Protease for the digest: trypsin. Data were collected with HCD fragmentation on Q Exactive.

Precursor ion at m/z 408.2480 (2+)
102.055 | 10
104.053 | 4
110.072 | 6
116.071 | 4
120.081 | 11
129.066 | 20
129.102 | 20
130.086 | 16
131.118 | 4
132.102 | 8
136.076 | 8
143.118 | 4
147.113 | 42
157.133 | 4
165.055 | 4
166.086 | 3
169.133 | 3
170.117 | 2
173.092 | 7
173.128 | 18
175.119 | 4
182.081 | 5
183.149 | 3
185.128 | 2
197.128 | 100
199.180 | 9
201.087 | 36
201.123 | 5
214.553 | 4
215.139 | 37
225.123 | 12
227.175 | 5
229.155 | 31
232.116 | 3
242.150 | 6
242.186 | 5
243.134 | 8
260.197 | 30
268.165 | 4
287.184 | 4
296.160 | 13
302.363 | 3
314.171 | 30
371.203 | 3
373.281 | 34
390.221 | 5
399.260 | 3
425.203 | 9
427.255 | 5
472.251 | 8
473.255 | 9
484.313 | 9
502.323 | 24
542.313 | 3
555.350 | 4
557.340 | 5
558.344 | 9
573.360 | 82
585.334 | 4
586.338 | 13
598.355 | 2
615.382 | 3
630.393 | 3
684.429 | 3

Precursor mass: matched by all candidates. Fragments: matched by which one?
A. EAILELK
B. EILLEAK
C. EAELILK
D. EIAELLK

The peptide is EIAELLK (D).

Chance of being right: 0.90
Other possibilities: ELAELIK [0.05]
Fragment matches for the leading candidate: 573.360: y5; 147.113: y1; 215.139: a2; 201.087: int. AE; 373.281: y3; 260.197: y2; 314.171: b3; 502.323: y4; 129.102: y1-H2O; 130.086: y1-NH3; 296.160: b3-H2O; 225.123: b2-H2O; 102.055: a1; 199.180: int. LL-CO; 484.313: y4-H2O; 425.203: b4-H2O; 243.134: b2; 173.092: int. AE-CO; 427.255: int. IAEL; 227.175: int. LL; 242.186: y2-H2O; 157.133: int. IA-CO; 555.350: y5-H2O; 287.184: y5^2; 185.128: int. IA